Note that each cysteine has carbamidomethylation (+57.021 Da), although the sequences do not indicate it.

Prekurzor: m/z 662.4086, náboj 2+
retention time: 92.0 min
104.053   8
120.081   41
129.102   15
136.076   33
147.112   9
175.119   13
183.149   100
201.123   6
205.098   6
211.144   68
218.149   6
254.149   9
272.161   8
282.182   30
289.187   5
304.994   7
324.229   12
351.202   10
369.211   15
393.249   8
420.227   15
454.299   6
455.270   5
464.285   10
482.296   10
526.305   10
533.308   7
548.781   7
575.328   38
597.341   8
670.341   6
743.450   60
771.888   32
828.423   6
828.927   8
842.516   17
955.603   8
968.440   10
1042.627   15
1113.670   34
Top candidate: PLASLVPLIMAAK
ID confidence: 0.99
PTMs: none | Formula: C62H110N14O15S | Explained intensity: 69% | Bond coverage: 10 of 12 | Neutral mass: 1322.803 Da
Fragment ions: a(2) = 183.149, b(2) = 211.144, y(7) = 743.450, y(11) = 1113.670, b(3) = 282.182, y(8) = 842.516, y(10) = 1042.627, y(4) = 420.227, y(1)-H2O = 129.102, b(4) = 369.211, int(PLI) = 324.229, b(4)-H2O = 351.202, b(5) = 482.296, int(PLIMA) = 526.305, b(5)-H2O = 464.285, y(1) = 147.112, imm. M = 104.053, int(PLIMAA) = 597.341, y(9) = 955.603, y(3)-NH3 = 272.161, y(5) = 533.308, y(2) = 218.149, y(2)-NH3 = 201.123, a(5) = 454.299, y(3) = 289.187, int(PLIM) = 455.270

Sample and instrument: Digest: trypsin. Fragmentation: HCD; instrument: Q Exactive HF-X.